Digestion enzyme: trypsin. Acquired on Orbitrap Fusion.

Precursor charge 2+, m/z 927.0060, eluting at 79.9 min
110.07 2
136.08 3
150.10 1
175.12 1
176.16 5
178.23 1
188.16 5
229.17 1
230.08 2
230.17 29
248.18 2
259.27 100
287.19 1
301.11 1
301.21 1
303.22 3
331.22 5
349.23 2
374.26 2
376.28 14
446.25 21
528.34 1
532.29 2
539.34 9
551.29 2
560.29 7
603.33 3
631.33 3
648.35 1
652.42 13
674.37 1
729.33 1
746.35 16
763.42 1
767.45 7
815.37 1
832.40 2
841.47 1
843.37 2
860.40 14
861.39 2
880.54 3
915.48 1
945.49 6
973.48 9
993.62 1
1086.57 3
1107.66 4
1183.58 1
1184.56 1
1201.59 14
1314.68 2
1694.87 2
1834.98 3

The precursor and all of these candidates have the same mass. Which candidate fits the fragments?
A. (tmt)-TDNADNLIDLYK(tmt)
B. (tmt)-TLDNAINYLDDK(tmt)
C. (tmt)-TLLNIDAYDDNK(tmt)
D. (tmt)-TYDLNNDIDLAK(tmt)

(tmt)-TDNADNLIDLYK(tmt) (A). The counts of b and y ions that match are 17 for A, 2 for B, 2 for C and 2 for D.

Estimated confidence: confident
Assignments: 136.08 is imm. Y, 230.08 is int. DN, 230.17 is cleaved tag, 301.11 is int. DNA, 303.22 is a1, 331.22 is b1, 376.28 is y1, 446.25 is b2, 532.29 is a3, 539.34 is y2, 560.29 is b3, 603.33 is y8-NH3++, 631.33 is b4, 652.42 is y3, 729.33 is b5-NH3, 746.35 is b5, 767.45 is y4, 832.40 is a6, 843.37 is b6-NH3, 860.40 is b6, 880.54 is y5, 945.49 is a7, 973.48 is b7, 993.62 is y6, 1086.57 is b8, 1107.66 is y7, 1183.58 is b9-H2O, 1184.56 is b9-NH3, 1201.59 is b9, 1314.68 is b10